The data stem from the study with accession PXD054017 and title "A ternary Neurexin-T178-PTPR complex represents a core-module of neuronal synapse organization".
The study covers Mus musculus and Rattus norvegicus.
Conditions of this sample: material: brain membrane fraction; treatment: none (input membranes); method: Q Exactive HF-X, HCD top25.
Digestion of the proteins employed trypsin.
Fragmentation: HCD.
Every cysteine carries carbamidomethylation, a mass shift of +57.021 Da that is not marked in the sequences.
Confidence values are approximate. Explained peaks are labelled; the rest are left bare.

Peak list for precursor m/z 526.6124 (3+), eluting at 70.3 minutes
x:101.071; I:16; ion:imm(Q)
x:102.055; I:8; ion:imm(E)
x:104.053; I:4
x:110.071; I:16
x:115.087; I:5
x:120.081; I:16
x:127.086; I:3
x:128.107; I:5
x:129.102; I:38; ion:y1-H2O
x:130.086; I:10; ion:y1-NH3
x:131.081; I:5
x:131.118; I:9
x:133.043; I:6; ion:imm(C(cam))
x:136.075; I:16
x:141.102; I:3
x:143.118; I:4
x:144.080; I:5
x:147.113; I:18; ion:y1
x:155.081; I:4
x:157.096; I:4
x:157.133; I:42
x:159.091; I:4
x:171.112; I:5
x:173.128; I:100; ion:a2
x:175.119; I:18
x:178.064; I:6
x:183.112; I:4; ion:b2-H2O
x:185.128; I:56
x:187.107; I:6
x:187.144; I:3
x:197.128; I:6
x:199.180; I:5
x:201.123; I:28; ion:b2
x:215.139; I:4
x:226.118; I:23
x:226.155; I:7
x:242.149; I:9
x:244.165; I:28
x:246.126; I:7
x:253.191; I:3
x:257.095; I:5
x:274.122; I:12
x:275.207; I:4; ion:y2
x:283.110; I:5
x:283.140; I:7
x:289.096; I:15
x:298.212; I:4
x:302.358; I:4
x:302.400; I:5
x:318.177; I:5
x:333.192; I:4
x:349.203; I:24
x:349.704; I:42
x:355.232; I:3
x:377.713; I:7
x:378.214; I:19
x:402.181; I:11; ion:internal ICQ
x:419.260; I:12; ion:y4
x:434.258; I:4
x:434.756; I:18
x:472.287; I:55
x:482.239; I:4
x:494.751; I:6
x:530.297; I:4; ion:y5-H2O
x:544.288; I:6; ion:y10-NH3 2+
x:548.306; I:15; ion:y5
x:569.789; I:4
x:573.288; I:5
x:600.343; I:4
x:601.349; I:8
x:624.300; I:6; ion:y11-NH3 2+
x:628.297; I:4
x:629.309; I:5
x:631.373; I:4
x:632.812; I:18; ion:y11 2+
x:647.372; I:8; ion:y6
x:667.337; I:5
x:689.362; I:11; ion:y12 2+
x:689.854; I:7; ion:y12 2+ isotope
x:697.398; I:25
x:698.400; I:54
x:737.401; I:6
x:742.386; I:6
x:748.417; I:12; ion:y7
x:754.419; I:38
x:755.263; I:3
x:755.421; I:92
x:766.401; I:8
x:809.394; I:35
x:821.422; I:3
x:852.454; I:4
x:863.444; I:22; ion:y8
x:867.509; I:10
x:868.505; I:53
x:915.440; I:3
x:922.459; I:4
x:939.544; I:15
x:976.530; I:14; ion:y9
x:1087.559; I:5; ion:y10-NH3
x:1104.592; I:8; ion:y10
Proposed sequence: SIICQIDTVEGSKK
P(correct): 99%
Also possible: none
Elemental formula: C66H116N18O24S
Theoretical neutral mass: 1576.8131 Da